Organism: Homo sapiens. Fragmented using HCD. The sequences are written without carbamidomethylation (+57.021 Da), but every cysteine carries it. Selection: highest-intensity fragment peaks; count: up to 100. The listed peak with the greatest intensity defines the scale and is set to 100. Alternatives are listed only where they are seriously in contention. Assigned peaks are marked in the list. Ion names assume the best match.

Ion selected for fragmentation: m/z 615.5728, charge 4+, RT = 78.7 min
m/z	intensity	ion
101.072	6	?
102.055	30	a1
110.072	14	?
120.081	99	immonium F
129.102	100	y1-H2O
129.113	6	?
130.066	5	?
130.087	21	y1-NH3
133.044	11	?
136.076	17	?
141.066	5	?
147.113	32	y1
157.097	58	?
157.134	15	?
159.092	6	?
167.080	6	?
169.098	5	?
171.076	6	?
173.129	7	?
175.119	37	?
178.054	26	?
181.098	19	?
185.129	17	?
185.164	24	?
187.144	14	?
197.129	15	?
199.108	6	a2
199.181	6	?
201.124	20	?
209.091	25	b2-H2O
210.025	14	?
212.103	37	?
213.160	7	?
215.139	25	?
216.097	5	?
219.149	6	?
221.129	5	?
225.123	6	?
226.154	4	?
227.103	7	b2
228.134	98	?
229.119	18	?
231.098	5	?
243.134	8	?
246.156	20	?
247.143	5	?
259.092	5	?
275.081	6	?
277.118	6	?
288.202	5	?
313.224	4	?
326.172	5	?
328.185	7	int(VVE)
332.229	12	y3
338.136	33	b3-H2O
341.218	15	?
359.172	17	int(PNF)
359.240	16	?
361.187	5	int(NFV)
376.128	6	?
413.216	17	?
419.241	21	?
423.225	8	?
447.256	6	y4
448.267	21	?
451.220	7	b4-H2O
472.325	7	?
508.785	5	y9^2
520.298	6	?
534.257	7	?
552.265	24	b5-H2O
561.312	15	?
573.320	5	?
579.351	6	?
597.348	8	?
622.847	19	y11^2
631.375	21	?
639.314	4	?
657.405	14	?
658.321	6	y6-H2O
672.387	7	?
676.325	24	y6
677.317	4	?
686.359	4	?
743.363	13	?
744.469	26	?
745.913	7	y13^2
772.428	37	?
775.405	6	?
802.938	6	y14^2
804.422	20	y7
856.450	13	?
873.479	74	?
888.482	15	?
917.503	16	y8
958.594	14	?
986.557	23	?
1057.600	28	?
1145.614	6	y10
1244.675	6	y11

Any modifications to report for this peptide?
Nope.

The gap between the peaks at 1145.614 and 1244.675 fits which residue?
Observed difference: 99.061. Matching residue: valine (V). Residue mass: 99.068.

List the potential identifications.
EPELTSTPNFVVEVIKNDDGKK [99%]

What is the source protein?
Complement component 1 Q subcomponent-binding protein, mitochondrial (C1QBP, Q07021), residues 159 to 180.